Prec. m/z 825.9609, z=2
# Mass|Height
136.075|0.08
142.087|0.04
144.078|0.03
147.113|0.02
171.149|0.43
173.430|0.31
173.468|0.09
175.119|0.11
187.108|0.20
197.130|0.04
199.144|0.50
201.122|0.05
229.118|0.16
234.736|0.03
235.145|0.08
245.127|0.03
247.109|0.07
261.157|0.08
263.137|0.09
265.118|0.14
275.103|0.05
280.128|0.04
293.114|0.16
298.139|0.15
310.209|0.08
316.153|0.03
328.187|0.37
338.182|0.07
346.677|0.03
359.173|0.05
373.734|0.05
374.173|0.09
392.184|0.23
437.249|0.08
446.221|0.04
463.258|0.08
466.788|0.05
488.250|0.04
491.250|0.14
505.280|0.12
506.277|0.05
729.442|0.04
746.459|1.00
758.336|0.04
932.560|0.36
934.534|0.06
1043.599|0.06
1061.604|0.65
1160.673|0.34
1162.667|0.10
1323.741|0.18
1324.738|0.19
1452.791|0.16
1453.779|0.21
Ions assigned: 175.119 is y1 +R | 338.182 is y2 +Y | 437.249 is y3 +V | 746.459 is y6 +PVI | 373.734 is y6++ | 932.560 is y7 +K[Carboxymethyl] | 466.788 is y7++ | 1061.604 is y8 +E | 1160.673 is y9 +V | 1323.741 is y10 +Y | 1452.791 is y11 +E | 199.144 is b2 +VV | 328.187 is b3 +E | 491.250 is b4 +Y | 729.442 is y6-NH3 | 1043.599 is y8-H2O | 171.149 is a2 | 463.258 is a4 | 197.130 is int PV | 201.122 is int VE-CO | 229.118 is int VE | 265.118 is int EY-CO | 275.103 is int EY-H2O | 293.114 is int EY | 298.139 is int EK[Carboxymethyl]-H2O | 316.153 is int EK[Carboxymethyl] | 374.173 is int VEY-H2O | 392.184 is int VEY | 136.075 is imm(Y) | 1324.738 is y10 13C
Peptide candidates:
1. VVEYVEK[Carboxymethyl]PVIVYR 75%

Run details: Taxon: Fusobacterium nucleatum subsp. nucleatum ATCC 23726. Recorded for this sample: strain: ATCC 23726. The digesting enzyme was trypsin. Data were collected with HCD fragmentation on Orbitrap Fusion.